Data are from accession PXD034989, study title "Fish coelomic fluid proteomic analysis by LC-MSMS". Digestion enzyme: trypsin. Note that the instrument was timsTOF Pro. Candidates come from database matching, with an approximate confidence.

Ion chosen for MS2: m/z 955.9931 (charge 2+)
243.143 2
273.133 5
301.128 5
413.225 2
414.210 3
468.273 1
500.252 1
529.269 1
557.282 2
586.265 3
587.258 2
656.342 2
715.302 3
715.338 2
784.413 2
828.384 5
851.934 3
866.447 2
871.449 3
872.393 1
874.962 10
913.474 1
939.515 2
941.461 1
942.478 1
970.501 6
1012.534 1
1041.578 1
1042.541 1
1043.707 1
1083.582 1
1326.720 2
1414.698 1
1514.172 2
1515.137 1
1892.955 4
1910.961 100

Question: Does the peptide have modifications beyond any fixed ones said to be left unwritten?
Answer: Negative.

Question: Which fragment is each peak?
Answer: parent (1910.961) | y10 (970.501) | a2 (273.133) | b2 (301.128) | b7 (828.384) | y9 (871.449) | b6 (715.302) | b3 (414.210) | b5 (586.265) | y6 (656.342) | y3 (413.225) | y5 (557.282) | y8 (784.413) | y11 (1083.582) | y4 (500.252) | a8 (913.474) | b8 (941.461)

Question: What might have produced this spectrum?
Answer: YHLGDELLVSGAVGSHTR
Confidence: 0.99

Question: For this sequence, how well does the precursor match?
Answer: Since the calculated m/z is 955.9896, the error works out to +3.7 ppm.

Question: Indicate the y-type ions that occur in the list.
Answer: y3, y4, y5, y6, y8, y9, y10 and y11.

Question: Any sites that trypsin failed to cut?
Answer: No.